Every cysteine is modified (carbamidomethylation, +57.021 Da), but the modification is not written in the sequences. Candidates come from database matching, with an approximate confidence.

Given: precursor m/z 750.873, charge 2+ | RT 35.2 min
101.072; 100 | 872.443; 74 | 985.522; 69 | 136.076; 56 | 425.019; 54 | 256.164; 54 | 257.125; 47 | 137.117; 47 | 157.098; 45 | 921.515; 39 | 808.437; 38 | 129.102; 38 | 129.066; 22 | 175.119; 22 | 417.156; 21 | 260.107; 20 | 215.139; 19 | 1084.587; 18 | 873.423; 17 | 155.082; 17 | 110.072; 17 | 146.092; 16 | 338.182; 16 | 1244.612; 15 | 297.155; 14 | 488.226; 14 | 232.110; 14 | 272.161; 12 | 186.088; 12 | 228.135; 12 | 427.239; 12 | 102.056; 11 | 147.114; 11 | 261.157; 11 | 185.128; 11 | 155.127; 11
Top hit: AGQCVIGLQM(ox)GTNK(+8)
Probability correct: 0.99
Next best: nothing close
Modified residues: oxidation on M10 and a heavy SILAC label on K14
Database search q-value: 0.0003
Protein: Calponin-2 (CNN2, Q99439)
Position in protein: 161-174
Observed mass: 1499.731 Da
Fragment assignments: 101.072 [a2], 129.066 [b2], 137.117 [y1-H2O], 155.127 [y1], 257.125 [b3], 417.156 [b4], 427.239 [y4], 808.437 [y8-CH4SO], 872.443 [y8], 985.522 [y9], 1084.587 [y10], 1244.612 [y11]

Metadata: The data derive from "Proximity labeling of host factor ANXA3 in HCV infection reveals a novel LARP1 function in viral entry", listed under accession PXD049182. Proteins were subjected to digestion with trypsin. Acquired on Q Exactive with HCD.